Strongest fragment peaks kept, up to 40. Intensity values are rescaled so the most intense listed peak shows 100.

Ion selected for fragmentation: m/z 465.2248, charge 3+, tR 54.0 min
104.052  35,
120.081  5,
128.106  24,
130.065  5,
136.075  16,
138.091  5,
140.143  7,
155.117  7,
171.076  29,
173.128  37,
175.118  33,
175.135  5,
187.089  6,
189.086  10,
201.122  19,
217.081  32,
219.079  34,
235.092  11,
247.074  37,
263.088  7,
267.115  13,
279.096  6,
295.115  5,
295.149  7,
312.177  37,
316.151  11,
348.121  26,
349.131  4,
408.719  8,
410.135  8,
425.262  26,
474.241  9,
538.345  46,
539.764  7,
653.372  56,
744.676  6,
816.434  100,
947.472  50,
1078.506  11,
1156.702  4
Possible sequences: {"VTDMMYDLIHR": 0.99}
Modified residues: none
Chemical formula: C60H96N16O18S2
Theoretical neutral mass: 1392.6530 Da
Mass error: -0.3 ppm
Matched intensity: 84%
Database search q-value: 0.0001
Precursor neutral mass: 1392.653 Da
Order not fixed by the main ion series: V1-T2
Peaks accounted for:
104.052  35 <immonium M>,
120.081  5 <n/a>,
128.106  24 <n/a>,
130.065  5 <n/a>,
136.075  16 <immonium Y>,
138.091  5 <n/a>,
140.143  7 <n/a>,
155.117  7 <n/a>,
171.076  29 <n/a>,
173.128  37 <a2>,
175.118  33 <y1>,
175.135  5 <n/a>,
187.089  6 <n/a>,
189.086  10 <int. TD-28>,
201.122  19 <b2>,
217.081  32 <int. TD>,
219.079  34 <int. DM-28>,
235.092  11 <int. MM-28>,
247.074  37 <int. DM>,
263.088  7 <int. MM>,
267.115  13 <n/a>,
279.096  6 <int. YD>,
295.115  5 <n/a>,
295.149  7 <y2-17>,
312.177  37 <y2>,
316.151  11 <b3>,
348.121  26 <int. TDM>,
349.131  4 <n/a>,
408.719  8 <y6(2+)>,
410.135  8 <int. MYD>,
425.262  26 <y3>,
474.241  9 <y7(2+)>,
538.345  46 <y4>,
539.764  7 <y8(2+)>,
653.372  56 <y5>,
744.676  6 <n/a>,
816.434  100 <y6>,
947.472  50 <y7>,
1078.506  11 <y8>,
1156.702  4 <n/a>

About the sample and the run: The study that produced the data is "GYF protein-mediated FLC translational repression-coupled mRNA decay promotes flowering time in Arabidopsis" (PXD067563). Sample origin: Arabidopsis thaliana. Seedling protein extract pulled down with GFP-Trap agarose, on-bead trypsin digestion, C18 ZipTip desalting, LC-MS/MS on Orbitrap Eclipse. The sample: material: seedlings; time: 1 week old; genotype: wild type; treatment: GFP-Trap pull-down; extract: GFP-Trap immunoprecipitate, on-bead digest. Digestion was done with trypsin. Fragmentation: HCD; instrument: Orbitrap Eclipse.